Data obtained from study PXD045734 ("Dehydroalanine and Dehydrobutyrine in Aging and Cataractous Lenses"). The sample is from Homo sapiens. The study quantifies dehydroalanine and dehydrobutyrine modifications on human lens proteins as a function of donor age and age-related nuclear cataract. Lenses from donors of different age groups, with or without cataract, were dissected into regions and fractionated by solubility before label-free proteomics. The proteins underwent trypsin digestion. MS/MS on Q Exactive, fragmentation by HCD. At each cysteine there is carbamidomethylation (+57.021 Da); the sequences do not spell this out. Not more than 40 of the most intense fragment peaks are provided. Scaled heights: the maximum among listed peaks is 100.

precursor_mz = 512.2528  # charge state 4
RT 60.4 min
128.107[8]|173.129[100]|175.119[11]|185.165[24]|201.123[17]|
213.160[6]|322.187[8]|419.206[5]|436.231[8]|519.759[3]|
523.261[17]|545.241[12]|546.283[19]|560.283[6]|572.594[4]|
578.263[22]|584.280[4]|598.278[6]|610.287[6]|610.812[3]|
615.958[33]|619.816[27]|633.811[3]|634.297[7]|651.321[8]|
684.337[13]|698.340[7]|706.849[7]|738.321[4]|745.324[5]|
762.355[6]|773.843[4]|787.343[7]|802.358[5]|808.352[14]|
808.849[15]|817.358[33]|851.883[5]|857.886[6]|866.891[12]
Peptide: SIIVSAGPWVAFEQSNFR + a potassium ion in place of a proton (+37.956 Da) (site open)
Probability correct: 0.90
Protein match: Beta-crystallin B1 (CRYBB1, P53674); Position in protein: 93-110; Taxon: Homo sapiens
Fragment matches: 173.129 (a2) | 175.119 (y1) | 185.165 (int(IV-CO)) | 201.123 (b2) | 213.160 (int(IV)) | 322.187 (y2) | 419.206 (y3-NH3) | 436.231 (y3) | 523.261 (y4) | 634.297 (y5-NH3) | 651.321 (y5) | 738.321 (y12++) | 773.843 (y13++) | 808.352 (y14-H2O++) | 808.849 (y14-NH3++) | 817.358 (y14++) | 857.886 (y15-H2O++) | 866.891 (y15++)